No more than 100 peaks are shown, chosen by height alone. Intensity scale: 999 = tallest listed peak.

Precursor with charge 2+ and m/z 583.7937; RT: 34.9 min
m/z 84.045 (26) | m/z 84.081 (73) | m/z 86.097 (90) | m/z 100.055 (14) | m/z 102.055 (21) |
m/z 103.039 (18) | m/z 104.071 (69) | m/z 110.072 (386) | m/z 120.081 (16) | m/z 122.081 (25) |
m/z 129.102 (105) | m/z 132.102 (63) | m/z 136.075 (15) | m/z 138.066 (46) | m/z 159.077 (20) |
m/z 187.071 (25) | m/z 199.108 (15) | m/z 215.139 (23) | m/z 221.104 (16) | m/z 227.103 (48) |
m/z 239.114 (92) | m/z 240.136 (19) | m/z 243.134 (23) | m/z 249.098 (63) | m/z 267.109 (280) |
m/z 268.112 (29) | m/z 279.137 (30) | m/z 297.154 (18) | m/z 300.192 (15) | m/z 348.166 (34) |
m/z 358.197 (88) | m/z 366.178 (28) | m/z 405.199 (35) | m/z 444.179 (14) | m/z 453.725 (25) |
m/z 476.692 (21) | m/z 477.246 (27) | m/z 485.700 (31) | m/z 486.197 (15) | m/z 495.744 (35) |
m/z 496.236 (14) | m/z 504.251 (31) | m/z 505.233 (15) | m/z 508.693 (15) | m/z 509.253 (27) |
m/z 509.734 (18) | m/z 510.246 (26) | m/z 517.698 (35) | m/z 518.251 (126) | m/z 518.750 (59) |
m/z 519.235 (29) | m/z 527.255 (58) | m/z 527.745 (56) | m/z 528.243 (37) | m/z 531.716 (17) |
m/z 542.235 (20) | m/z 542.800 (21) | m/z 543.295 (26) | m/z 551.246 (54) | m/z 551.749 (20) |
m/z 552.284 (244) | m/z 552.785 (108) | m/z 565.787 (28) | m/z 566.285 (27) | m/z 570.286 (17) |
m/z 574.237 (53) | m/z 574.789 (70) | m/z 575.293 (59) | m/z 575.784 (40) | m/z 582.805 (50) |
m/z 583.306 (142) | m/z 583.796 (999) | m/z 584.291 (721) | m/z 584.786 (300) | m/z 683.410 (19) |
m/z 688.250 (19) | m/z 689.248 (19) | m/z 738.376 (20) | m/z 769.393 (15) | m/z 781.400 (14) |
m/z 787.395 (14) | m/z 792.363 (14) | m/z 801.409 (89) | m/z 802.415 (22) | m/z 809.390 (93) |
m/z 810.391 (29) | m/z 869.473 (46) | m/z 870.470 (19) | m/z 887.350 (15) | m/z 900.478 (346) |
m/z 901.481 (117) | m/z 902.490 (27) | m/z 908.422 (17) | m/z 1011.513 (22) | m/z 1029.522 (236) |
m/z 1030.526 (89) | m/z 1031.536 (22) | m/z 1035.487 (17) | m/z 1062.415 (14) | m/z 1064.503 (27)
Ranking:
1. HEVGRTEPEL: confident, 99%
Modified residues: none; Molecular formula: C49H79N15O18; Theoretical neutral mass: 1165.5728 Da; Precursor mass error: +0.1 ppm; Matched intensity: 55%; Cleavages seen: 6 of 9; From protein: Heme oxygenase 1 (HMOX1, P09601); Species: Homo sapiens; Order not shown by the fragments: G4-E7
Annotation:
132.102 y_1
358.197 y_3
801.409 y_7
900.478 y_8
1029.522 y_9
267.109 b_2
366.178 b_3
809.390 b_7
405.199 b_7++
453.725 b_8++
1035.487 b_9
518.251 b_9++
243.134 y_2-H2O
1011.513 y_9-H2O
249.098 b_2-H2O
348.166 b_3-H2O
792.363 b_7-NH3
509.734 b_9-NH3++
239.114 a_2
781.400 a_7
574.789 precursor-H2O++
583.796 precursor++
199.108 EP-CO internal
227.103 EP internal
84.045 imm E-H2O
86.097 imm L/I
102.055 imm E
110.072 imm H
268.112 b_2 iso1
518.750 b_9++ iso1
575.293 precursor-H2O++ iso1
802.415 y_7 iso1
810.391 b_7 iso1
901.481 y_8 iso1
902.490 y_8 iso2
1030.526 y_9 iso1
1031.536 y_9 iso2

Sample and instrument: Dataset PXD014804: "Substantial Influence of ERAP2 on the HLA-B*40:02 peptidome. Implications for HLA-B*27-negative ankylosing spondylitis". The sample analysed here came from Homo sapiens. Experimental condition: strain: HMy2.C1R transfected with HLA-B*40:02; material: B lymphoblastoid cells; extract: HLA class I-bound peptides (W6/32 immunoaffinity, acid elution). The experiment did not involve protease digestion of the sample. These are HCD spectra acquired on Q Exactive.